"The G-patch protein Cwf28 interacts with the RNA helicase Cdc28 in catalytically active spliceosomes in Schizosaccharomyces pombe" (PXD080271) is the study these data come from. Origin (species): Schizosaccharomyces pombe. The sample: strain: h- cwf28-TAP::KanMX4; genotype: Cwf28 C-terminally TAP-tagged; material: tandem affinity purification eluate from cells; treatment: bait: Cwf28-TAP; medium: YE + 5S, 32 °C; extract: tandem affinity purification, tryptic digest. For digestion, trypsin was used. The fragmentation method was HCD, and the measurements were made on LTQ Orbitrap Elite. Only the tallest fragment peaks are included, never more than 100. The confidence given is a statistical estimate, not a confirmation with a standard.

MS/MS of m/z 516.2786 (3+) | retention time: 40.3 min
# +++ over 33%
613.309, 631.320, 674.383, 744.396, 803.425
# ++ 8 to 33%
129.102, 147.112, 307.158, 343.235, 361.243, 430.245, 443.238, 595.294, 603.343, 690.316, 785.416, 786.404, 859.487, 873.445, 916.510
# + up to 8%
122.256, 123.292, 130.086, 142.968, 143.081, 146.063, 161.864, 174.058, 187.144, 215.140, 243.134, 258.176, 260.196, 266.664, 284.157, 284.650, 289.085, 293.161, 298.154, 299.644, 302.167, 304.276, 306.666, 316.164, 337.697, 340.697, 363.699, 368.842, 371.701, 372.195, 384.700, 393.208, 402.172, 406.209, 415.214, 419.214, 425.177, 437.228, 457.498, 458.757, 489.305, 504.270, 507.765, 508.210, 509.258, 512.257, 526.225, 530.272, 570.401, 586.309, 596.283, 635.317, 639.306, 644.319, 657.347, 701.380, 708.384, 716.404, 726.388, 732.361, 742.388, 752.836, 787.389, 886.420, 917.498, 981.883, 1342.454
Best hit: KWQSTIEANQTIK - almost certain
Chemical formula: C68H111N19O22
Theoretical neutral mass: 1545.8151 Da
Bond coverage: 10 of 12
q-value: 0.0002
Protein: Small ribosomal subunit protein eS1A (rps101, Q09781)
Location: 116-128
Protein's organism: Schizosaccharomyces pombe
Residues the ladder does not order: K1-Q3
Fragment annotation: 147.112: y1, 260.196: y2, 361.243: y3, 489.305: y4, 603.343: y5, 674.383: y6, 337.697: y6(2+), 803.425: y7, 916.510: y8, 458.757: y8(2+), 443.238: b3, 530.272: b4, 631.320: b5, 316.164: b5(2+), 744.396: b6, 873.445: b7, 437.228: b7(2+), 644.319: b11(2+), 129.102: y1-H2O, 130.086: y1-NH3, 343.235: y3-H2O, 785.416: y7-H2O, 786.404: y7-NH3, 393.208: y7-H2O(2+), 298.154: b2-NH3, 512.257: b4-H2O, 613.309: b5-H2O, 307.158: b5-H2O(2+), 726.388: b6-H2O, 363.699: b6-H2O(2+), 635.317: b11-H2O(2+), 716.404: a6, 187.144: internal-TI-CO, 215.140: internal-TI, 243.134: internal-IE